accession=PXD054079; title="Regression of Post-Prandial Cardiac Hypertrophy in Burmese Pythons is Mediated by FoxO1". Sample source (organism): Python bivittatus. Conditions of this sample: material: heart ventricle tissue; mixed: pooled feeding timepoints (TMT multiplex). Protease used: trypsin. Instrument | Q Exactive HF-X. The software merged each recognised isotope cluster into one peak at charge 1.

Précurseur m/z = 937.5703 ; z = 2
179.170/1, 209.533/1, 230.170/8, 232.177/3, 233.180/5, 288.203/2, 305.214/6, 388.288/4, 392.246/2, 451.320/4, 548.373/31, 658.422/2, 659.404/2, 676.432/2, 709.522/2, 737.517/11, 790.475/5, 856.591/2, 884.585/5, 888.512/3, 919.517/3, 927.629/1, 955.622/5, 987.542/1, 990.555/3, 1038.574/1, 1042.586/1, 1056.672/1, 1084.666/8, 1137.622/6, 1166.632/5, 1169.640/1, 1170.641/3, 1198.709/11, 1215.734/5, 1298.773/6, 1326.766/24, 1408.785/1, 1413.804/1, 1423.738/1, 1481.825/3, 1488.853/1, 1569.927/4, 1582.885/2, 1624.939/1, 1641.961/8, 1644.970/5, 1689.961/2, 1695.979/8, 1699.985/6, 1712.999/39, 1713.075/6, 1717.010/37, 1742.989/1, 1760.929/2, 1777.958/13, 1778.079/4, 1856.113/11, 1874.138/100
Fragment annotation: 451.320 -> y1 +K(+304.21), 548.373 -> y2 +P, 676.432 -> y3 +Q, 790.475 -> y4 +N, 919.517 -> y5 +E, 990.555 -> y6 +A, 1137.622 -> y7 +F, 737.517 -> b1 +(+304.21)-K(+304.21), 884.585 -> b2 +F, 955.622 -> b3 +A, 1084.666 -> b4 +E, 1198.709 -> b5 +N, 1326.766 -> b6 +Q, 658.422 -> y3-H2O, 659.404 -> y3-NH3, 709.522 -> a1, 856.591 -> a2, 927.629 -> a3, 1056.672 -> a4, 1298.773 -> a6, 1874.138 -> parent, 305.214 -> whole tag
Candidate sequences: {"(+304.21)-K(+304.21)FAENQPK(+304.21)": "almost certain"}
Intensity explained: 54% | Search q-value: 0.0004 | Source protein: Elongation factor 1-gamma isoform X1 (EEF1G, A0A9F2R988) | Position in protein: 221-228 | Organism: Python bivittatus